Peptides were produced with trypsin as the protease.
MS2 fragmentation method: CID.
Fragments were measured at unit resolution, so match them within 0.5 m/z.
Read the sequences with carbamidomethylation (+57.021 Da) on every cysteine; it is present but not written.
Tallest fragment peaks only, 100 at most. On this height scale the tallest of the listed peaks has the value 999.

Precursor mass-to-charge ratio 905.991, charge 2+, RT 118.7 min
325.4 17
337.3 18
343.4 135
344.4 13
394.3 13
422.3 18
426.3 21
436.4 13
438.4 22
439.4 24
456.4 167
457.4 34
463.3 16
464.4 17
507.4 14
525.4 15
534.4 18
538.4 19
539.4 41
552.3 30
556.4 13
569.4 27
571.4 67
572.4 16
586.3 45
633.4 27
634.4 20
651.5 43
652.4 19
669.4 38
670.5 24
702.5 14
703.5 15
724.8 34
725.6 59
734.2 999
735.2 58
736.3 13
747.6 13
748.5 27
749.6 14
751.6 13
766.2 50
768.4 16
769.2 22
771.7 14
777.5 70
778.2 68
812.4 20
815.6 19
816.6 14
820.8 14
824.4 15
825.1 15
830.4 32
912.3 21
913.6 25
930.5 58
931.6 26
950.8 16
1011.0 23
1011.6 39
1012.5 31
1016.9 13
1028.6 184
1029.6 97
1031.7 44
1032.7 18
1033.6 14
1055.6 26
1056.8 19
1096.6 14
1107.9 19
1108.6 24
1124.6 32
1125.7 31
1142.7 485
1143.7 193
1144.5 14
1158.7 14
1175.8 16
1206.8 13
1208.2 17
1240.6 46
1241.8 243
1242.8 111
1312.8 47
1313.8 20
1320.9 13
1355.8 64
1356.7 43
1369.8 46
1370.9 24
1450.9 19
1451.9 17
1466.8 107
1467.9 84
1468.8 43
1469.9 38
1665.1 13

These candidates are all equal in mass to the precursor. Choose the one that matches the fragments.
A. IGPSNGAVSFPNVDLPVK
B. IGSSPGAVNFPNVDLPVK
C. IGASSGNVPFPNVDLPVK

(B)
Looking at matched b and y ions, we get 11 for A, 19 for B and 13 for C.

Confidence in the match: secure
Annotated peaks: y3 343.4 | y4-H2O 438.4 | y4-NH3 439.4 | y4 456.4 | y4 M+1 457.4 | b7-H2O 552.3 | y5 571.4 | y5 M+1 572.4 | b8-H2O 651.5 | b8 669.4 | y6 670.5 | y14++ 734.2 | y15++ 777.5 | b10-NH3 913.6 | b10 930.5 | b10 M+1 931.6 | y9-NH3 1011.6 | y9-NH3 M+1 1012.5 | y9 1028.6 | y9 M+1 1029.6 | y10 1142.7 | y10 M+1 1143.7 | b13 1240.6 | y11 1241.8 | y11 M+1 1242.8 | y12 1312.8 | y12 M+1 1313.8 | b14 1355.8 | b14 M+1 1356.7 | y13 1369.8 | y13 M+1 1370.9 | y14 1466.8 | y14 M+1 1467.9 | b15 1468.8 | b15 M+1 1469.9